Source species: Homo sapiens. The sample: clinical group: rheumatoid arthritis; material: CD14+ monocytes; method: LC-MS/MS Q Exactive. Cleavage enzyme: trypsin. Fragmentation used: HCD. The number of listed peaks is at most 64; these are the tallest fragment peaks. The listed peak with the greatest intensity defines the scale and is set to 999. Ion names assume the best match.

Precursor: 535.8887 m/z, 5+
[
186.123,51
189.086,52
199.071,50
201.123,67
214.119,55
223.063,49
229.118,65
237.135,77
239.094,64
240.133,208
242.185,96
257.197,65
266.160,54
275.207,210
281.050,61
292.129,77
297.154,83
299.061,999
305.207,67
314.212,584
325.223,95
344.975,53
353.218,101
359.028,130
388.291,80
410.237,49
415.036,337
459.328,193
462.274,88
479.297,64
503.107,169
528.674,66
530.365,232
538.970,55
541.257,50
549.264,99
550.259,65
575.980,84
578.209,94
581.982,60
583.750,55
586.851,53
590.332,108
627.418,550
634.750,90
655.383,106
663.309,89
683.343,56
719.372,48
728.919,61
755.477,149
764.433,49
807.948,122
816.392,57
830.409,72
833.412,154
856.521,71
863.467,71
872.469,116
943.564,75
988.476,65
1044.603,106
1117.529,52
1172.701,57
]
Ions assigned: 275.207 y2, 388.291 y3, 459.328 y4, 530.365 y5, 627.418 y6, 314.212 y6++, 755.477 y8, 856.521 y9, 943.564 y10, 1044.603 y11, 1172.701 y12, 586.851 y12++, 655.383 y13++, 728.919 y14++, 764.433 y15++, 807.948 y16++, 538.970 y16+++, 872.469 y17++, 581.982 y17+++, 462.274 b4, 590.332 b5, 719.372 b6, 833.412 b8, 257.197 y2-H2O, 863.467 y17-H2O++, 816.392 b8-NH3, 189.086 internal-TS, 201.123 internal-VE-CO, 214.119 internal-GGV, 229.118 internal-VE, 240.133 internal-APA, 242.185 internal-LK, 266.160 internal-HK, 292.129 internal-YQ, 297.154 internal-GAPA, 353.218 internal-PAAI, 549.264 internal-KYQE
First choice: GLKYQEGGVESAFHKTSTGAPAAIKK
Reliability: high
Mods: none
Theoretical neutral mass: 2674.4079 Da
Mass error: -0.3 ppm
Protein match: Macrophage-capping protein (CAPG, P40121)
Location: 113-138
Observed mass: 2674.407 Da
Order not fixed by the main ion series: G1-Y4, G19-A20